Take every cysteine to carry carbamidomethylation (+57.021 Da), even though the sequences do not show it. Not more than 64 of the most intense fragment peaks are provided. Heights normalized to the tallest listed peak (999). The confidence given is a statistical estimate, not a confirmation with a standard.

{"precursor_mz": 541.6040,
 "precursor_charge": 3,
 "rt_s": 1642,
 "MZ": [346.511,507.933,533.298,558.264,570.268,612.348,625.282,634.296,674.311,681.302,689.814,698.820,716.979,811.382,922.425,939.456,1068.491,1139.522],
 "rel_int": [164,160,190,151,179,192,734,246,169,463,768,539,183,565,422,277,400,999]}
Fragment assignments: y(4) 533.298; y(6) +DY 811.382; y(7) +Q 939.456; y(8) +E 1068.491; y(9) +A 1139.522; y(9)^2 570.268; y(10)^2 +Q 634.296; y(11)^2 +E 698.820; y(7)-NH3 922.425; y(10)-H2O^2 625.282; y(11)-H2O^2 689.814
Suggested sequence: LIEQAEQDYEKEK
Match confidence: 99%
Chemical formula: C70H111N17O27
Mass error: +4.1 ppm
Cleavages seen: 7 of 12
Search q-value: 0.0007
Measured neutral mass: 1621.790 Da
Specificity: one end was not made by the enzyme

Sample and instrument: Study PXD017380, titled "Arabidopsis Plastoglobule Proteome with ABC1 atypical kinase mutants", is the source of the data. The sample was taken from Arabidopsis thaliana. Sample details: strain: Col-0; time: 2.5 weeks growth; medium: soil, 16 hour photoperiod. Proteolytic enzyme: trypsin. The mass spectrometer used for acquisition was Q Exactive.